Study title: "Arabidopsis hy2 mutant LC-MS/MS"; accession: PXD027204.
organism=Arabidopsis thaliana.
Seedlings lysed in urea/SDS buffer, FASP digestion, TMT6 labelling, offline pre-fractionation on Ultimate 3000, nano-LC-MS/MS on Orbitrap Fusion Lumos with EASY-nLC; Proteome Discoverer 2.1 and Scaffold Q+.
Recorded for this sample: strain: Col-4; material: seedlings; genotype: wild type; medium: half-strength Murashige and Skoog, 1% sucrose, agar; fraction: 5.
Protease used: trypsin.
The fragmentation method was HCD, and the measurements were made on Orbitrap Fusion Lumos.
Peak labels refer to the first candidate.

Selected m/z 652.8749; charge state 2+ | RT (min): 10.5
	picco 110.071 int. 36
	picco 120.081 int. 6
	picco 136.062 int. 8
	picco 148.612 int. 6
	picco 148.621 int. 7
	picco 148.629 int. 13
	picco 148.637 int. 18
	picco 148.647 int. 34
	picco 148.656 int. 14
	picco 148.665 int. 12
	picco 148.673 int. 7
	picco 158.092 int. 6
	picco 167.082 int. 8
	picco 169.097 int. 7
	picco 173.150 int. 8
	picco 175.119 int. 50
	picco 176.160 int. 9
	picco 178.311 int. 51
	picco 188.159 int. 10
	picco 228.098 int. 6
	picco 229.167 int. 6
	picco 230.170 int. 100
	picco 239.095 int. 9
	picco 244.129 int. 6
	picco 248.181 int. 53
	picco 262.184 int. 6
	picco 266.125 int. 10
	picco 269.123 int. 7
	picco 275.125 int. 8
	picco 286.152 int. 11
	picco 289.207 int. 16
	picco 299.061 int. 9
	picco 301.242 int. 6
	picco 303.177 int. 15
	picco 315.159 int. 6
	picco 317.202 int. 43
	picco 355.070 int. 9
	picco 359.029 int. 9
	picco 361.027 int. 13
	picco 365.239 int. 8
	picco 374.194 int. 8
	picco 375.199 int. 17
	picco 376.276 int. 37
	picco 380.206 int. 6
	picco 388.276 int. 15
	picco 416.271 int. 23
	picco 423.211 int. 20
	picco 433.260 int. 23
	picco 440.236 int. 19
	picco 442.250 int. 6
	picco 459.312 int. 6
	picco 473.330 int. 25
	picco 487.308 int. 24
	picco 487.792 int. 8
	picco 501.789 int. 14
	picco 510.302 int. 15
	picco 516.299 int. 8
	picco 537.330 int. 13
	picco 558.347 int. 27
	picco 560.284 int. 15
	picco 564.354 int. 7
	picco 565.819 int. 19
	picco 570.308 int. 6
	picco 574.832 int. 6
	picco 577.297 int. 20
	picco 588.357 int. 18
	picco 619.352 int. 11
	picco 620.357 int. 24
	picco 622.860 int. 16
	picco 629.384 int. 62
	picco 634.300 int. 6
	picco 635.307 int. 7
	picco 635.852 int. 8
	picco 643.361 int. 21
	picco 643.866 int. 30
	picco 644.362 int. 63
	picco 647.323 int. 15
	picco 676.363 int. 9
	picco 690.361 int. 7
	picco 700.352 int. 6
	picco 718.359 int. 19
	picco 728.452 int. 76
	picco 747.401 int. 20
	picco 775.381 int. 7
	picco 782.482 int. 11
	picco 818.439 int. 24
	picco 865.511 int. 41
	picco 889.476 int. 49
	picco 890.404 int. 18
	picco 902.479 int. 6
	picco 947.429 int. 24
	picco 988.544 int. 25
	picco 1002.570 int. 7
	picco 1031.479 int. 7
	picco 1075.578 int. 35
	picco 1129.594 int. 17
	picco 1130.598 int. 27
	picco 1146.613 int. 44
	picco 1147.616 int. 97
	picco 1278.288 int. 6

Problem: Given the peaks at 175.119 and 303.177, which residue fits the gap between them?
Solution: The residue matching the gap of 128.058 is glutamine (Q), residue mass 128.059.

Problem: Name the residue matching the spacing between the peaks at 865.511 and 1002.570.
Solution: Gap 137.059: histidine (H), residue mass 137.059.

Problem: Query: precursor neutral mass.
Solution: Result 1303.735 Da; calc: (m/z − 1.00728) × 2.

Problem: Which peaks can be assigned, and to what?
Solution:
y1 +R 175.12
y2 +Q 303.18
y3 +H 440.24
y4 +H 577.30
y5 +V 676.36
y6 +A 747.40
y7 +A 818.44
y8 +A 889.48
y9 +V 988.54
b1 +[TMT6plex]-S 317.20
b2 +V 416.27
b3 +A 487.31
b4 +A 558.35
b5 +A 629.38
b6 +V 728.45
b7 +H 865.51
b7²⁺ 433.26
b8 +H 1002.57
b8²⁺ 501.79
b9²⁺ +Q 565.82
y1-NH3 158.09
y2-NH3 286.15
y3-NH3 423.21
a1 289.21
a2 388.28
a3 459.31
precursor-H2O²⁺ 643.87
precursor-NH3²⁺ 644.36
int. HQ 266.13
int. HH 275.13
int. VHH 374.19
Imm-H 110.07
tag ion 230.17

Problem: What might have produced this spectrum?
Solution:
#1 [TMT6plex]-SVAAAVHHQR (confidence 99%)

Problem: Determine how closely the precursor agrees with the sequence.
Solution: Using the theoretical m/z of 652.8729, one obtains an error of +3.1 ppm.

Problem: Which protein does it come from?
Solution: Kinesin-like protein KIN-13B (KIN13B, Q940Y8), residues 7 to 16; it is shared, with other genes numbering 1.

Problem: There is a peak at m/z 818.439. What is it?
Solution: m/z 818.439 is labelled y7, which refers to the last 7 residues (AAVHHQR), charge 1+.

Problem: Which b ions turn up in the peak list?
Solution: b1, b2, b3, b4, b5, b6, b7, b8 and b9.